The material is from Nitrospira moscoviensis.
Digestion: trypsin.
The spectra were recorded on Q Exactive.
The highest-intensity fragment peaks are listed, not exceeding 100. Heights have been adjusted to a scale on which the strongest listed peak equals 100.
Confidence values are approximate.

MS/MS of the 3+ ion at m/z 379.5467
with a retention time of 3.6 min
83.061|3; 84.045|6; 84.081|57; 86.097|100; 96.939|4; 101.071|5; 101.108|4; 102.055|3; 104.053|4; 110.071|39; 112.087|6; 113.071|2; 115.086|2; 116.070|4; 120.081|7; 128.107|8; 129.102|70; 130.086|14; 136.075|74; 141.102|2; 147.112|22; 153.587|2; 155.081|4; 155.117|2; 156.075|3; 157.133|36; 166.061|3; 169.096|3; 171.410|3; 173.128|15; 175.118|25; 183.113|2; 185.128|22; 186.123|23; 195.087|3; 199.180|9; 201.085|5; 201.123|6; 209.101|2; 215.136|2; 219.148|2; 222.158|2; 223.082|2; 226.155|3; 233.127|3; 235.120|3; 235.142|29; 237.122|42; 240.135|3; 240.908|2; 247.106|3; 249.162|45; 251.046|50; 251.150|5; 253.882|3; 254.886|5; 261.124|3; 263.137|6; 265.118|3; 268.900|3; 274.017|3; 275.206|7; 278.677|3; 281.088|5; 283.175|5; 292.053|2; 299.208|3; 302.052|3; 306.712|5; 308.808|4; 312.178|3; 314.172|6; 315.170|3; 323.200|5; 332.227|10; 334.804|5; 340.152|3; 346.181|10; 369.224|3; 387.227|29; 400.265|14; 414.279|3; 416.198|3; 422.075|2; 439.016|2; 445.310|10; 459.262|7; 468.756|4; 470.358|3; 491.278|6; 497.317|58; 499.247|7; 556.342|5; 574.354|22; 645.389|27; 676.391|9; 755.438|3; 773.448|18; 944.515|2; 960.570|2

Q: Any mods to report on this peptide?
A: No, none.

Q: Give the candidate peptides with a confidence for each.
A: VTYPGKSEKK 99%

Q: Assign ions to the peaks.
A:
- 84.045: imm. E-H2O
- 84.081: imm. K-NH3
- 101.108: imm. K
- 102.055: imm. E
- 129.102: y1-H2O
- 130.086: y1-NH3
- 136.075: imm. Y
- 147.112: y1
- 173.128: a2
- 183.113: b2-H2O
- 201.123: b2
- 275.206: y2
- 315.170: b6-NH3^2+
- 387.227: y7^2+
- 468.756: y8^2+
- 491.278: y4
- 676.391: y6
- 755.438: y7-H2O
- 773.448: y7

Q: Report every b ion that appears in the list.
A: b2.

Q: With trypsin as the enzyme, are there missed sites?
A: The number of missed sites is 2: after K6 and K9.

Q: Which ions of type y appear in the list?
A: y1, y2, y4, y6, y7 and y8.

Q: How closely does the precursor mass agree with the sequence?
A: Since the calculated m/z is 379.5485, the error works out to -4.8 ppm.